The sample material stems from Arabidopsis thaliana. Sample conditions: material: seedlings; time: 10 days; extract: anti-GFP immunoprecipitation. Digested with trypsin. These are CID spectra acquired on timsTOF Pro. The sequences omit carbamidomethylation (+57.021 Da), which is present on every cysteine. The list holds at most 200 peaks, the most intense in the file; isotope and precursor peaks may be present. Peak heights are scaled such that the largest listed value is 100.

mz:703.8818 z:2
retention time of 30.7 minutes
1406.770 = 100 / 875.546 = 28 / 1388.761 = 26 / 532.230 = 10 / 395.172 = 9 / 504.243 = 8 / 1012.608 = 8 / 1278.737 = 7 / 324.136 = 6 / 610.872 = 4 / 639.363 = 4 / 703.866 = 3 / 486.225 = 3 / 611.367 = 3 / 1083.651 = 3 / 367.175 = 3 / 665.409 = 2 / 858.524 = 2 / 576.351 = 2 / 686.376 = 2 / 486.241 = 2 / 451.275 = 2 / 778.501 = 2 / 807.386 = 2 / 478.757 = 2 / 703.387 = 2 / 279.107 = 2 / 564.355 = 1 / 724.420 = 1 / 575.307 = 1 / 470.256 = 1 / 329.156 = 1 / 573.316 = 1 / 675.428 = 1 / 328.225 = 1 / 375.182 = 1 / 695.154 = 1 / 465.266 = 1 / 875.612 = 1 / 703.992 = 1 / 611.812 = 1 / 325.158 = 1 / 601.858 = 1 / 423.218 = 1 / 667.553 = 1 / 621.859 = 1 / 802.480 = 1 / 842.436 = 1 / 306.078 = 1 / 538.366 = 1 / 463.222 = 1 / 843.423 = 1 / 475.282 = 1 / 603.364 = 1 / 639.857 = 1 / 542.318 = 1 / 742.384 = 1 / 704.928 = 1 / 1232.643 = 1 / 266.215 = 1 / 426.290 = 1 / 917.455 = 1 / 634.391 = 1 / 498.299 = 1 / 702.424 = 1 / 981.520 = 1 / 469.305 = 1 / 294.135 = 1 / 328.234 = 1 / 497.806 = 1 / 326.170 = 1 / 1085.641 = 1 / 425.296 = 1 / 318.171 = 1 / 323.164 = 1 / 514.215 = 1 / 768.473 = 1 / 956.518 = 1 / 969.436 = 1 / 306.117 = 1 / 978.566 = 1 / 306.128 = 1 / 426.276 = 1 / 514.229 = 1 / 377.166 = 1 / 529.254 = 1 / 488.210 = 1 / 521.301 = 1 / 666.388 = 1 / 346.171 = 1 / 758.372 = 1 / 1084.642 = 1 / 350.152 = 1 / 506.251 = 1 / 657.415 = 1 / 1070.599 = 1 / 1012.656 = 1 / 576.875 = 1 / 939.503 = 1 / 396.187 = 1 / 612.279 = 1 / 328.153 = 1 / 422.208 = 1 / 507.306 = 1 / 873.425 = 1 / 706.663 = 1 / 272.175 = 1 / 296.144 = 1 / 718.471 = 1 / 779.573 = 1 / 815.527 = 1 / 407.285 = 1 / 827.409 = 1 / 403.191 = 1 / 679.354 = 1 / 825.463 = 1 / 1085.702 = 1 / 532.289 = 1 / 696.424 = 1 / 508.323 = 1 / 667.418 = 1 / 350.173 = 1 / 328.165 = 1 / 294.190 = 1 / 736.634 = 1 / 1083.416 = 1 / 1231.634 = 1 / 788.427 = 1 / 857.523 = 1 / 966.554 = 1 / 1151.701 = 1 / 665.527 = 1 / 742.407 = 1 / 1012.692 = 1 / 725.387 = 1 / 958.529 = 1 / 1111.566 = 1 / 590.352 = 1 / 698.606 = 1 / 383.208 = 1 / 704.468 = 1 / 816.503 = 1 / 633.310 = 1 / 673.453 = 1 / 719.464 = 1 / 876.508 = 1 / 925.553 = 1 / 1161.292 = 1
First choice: EGHAHPLTLLYR
Est. probability: 0.99
Also possible: none
PTMs: none
Share of listed intensity explained: 60%
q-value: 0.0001
Order taken from the database: G2-H3, L10-Y11
Ions assigned: {"296.14": "a3", "306.13": "b3-H2O", "324.14": "b3", "328.23": "int. LTL", "367.18": "a4", "377.17": "b4-H2O", "395.17": "b4", "403.19": "int. GHAH", "422.21": "b8 2+", "451.28": "y3", "478.76": "b9 2+", "497.81": "y8-H2O 2+", "498.30": "y8-NH3 2+", "514.23": "b5-H2O", "532.23": "b5", "538.37": "int. PLTLL", "542.32": "y9 2+", "564.36": "y4", "601.86": "y10-H2O 2+", "639.36": "y11 2+", "665.41": "y5", "742.38": "b7", "778.50": "y6", "843.42": "b8", "857.52": "y7-H2O", "858.52": "y7-NH3", "875.55": "y7", "956.52": "b9", "1012.61": "y8", "1083.65": "y9", "1232.64": "b11", "1406.77": "precursor"}